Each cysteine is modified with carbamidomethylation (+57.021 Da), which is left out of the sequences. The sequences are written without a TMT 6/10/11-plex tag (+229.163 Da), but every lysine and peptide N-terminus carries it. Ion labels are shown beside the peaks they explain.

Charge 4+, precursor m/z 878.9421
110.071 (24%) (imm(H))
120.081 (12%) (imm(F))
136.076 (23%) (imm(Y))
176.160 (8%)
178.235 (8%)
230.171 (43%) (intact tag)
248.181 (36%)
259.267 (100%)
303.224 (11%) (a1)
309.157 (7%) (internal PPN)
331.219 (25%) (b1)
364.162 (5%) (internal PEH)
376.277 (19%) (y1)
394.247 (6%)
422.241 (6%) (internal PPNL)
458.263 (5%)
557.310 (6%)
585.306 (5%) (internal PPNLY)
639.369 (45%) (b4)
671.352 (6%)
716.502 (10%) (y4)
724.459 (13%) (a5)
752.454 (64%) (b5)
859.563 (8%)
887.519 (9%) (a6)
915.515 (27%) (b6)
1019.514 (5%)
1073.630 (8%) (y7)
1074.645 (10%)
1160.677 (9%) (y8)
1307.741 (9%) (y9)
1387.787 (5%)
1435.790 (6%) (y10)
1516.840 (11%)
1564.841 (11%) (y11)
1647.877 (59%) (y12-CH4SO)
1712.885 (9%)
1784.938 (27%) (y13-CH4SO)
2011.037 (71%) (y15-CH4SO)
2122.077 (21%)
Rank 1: TPPNLYM[+15.9949]TFQPEHM[+15.9949]EQFSPMEALRK (prob. 90%)
PTMs: oxidation on M7 and oxidation on M14
Error: +1.4 ppm
Cleavages seen: 11 of 24
Protein: Protein CotJA (cotJA, Q45536)
Position in protein: 33-57
Protein's organism: Bacillus subtilis
Observed mass: 3511.739 Da

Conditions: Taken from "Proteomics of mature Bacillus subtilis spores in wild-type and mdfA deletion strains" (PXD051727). The material is from Bacillus subtilis PY79. Cleavage enzyme: trypsin. The instrument in this experiment was Orbitrap Fusion.